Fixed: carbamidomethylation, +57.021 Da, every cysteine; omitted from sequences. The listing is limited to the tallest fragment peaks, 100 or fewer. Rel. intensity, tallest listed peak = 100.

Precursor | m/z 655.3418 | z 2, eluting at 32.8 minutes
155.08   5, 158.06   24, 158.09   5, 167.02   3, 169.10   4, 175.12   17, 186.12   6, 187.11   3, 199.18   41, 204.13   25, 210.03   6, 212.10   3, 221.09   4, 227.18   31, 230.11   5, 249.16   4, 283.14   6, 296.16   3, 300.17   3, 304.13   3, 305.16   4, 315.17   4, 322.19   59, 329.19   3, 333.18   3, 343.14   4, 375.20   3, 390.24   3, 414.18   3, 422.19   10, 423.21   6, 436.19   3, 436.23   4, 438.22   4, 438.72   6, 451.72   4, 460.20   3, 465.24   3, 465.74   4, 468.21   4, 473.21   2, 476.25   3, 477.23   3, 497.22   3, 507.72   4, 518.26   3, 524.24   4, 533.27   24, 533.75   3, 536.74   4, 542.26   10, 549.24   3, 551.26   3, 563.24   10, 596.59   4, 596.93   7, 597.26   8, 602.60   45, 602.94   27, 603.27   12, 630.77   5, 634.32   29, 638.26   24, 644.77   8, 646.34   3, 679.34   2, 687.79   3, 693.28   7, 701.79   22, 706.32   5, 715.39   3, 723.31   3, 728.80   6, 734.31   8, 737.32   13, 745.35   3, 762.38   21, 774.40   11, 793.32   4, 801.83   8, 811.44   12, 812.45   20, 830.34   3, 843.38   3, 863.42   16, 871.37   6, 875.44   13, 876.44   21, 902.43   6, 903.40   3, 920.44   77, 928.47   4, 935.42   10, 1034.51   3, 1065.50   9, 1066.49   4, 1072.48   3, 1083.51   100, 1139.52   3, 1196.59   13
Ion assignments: y10 1083.51 | y9 920.44 | a2 199.18 | b2 227.18 | y6 634.32 | y5 533.27 | y7 762.38 | y1 175.12 | y8 863.42 | y11 1196.59 | y10^2 542.26 | y10-H2O 1065.50 | y9-H2O 902.43 | y8-H2O^2 423.21 | internal-TQ 230.11 | y1-NH3 158.09 | y10-NH3 1066.49 | y9-H2O^2 451.72 | internal-YG 221.09 | y4 476.25 | y7-NH3 745.35 | prec-H2O^2 646.34 | internal-TQ-H2O 212.10 | y3 375.20 | b3 390.24 | y10-NH3^2 533.75
Candidates:
  ILYGTQTGTAER, almost certain, 99%
Modified residues: none | Monoisotopic mass: 1308.6674 Da | Precursor error: +1.3 ppm | Explained intensity: 43% | Backbone bonds with an ion: 10 of 11 | Source protein: NADPH--hemoprotein reductase (CHLRE_01g039350v5, A0A2K3E7B7) | Stretches of unproven order: A10-E11

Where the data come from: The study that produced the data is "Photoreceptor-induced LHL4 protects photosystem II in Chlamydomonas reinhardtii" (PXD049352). Sample: Chlamydomonas reinhardtii. enzyme=trypsin. Spectra from Orbitrap Exploris 480.